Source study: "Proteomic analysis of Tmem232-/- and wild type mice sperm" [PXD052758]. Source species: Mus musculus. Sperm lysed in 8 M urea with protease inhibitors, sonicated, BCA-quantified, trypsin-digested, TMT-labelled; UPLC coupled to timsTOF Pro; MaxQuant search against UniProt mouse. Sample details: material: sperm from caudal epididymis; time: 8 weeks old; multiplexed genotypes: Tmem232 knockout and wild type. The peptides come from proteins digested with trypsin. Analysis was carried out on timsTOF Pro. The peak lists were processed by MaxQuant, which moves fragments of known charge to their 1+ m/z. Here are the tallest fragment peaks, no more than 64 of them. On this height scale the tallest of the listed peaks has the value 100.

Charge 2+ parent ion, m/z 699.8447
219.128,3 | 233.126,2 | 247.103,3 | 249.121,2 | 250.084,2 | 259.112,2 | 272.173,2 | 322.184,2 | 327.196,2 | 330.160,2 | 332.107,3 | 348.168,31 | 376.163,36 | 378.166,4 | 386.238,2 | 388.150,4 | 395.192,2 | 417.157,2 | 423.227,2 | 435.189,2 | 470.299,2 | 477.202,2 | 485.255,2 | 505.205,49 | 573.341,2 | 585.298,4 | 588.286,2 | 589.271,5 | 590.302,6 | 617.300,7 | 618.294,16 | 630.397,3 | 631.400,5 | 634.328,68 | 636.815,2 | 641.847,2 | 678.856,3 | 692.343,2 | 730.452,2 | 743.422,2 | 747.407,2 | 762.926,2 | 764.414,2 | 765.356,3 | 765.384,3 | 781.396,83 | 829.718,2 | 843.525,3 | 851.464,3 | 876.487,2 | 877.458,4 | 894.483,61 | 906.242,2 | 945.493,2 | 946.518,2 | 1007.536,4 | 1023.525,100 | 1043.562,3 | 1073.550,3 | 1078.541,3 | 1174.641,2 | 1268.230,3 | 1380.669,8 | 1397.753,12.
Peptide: [Delta:H(2)C(2)]-YWEIFPNTFR 85%
Mods: an acetaldehyde adduct on the N-terminus
Theoretical neutral mass: 1397.6768 Da
Precursor error: -1.4 ppm
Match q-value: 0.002
Order not fixed by the main ion series: Y1-W2, P6-N7, F9-R10
Labelled peaks: 322.184 is y2 | 423.227 is y3 | 634.328 is y5 | 781.396 is y6 | 894.483 is y7 | 1023.525 is y8 | 376.163 is b2 | 505.205 is b3 | 618.294 is b4 | 765.356 is b5 | 617.300 is y5-NH3 | 877.458 is y7-NH3 | 348.168 is a2 | 249.121 is int TF